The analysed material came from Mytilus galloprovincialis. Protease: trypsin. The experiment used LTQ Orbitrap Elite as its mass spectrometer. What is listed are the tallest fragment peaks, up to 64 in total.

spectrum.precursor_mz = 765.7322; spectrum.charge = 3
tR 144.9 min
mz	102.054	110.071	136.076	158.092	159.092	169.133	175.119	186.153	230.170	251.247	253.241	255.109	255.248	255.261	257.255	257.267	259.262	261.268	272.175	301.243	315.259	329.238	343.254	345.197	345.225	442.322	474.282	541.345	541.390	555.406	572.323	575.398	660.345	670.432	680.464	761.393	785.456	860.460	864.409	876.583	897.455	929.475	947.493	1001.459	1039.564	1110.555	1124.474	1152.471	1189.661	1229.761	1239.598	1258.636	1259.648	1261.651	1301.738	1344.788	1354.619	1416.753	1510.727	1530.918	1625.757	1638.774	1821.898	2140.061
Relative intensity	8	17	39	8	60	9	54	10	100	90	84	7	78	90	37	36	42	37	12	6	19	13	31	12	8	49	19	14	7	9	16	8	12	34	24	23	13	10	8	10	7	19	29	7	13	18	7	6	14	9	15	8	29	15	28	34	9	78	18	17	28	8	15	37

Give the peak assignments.
y1	175.119
y3	474.282
y5	660.345
y6	761.393
y7	860.460
y8	947.493
y9	1110.555
y10	1239.598
y11	1354.619
y12	1510.727
y13	1625.757
b1	343.254
b2	442.322
b3	555.406
b4	670.432
b5	785.456
b14	1821.898
y1-NH3	158.092
y8-H2O	929.475
b7-NH3	1039.564
a1	315.259
immonium E	102.054
immonium Y	136.076
immonium W	159.092
whole tag	230.170

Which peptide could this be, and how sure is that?
[+229.1629]-IVIDDRDEYSVTGEWIR - 99%

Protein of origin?
Vitellogenin domain-containing protein (MGAL_10B034052, A0A8B6EE10), residues 667 to 683.

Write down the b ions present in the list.
b1, b2, b3, b4, b5 and b14.